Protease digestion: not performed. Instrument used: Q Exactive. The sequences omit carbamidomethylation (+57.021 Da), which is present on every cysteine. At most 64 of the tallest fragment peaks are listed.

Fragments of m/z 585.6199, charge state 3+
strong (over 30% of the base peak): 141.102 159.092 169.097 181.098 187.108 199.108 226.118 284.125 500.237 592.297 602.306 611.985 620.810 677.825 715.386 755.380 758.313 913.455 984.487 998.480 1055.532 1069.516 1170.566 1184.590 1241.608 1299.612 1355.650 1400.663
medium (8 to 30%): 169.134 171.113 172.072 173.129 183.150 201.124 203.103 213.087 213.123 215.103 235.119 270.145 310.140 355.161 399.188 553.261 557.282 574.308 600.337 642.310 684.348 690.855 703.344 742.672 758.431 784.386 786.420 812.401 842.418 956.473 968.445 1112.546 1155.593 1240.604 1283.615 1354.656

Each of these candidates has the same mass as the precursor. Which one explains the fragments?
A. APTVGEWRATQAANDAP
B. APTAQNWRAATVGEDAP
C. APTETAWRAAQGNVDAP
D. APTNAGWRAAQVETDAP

Choice C (APTETAWRAAQGNVDAP).

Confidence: 0.99
Peak labels:
mz,ion
141.102,a2
159.092,Imm-W
169.097,b2
187.108,y2
270.145,b3
284.125,y3-H2O
399.188,b4
500.237,b5
553.261,b6-H2O
592.297,b11++
620.810,b12++
677.825,b13++
842.418,y16++
913.455,b8
984.487,b9
1055.532,b10
1184.590,y11
1240.604,b12
1354.656,b13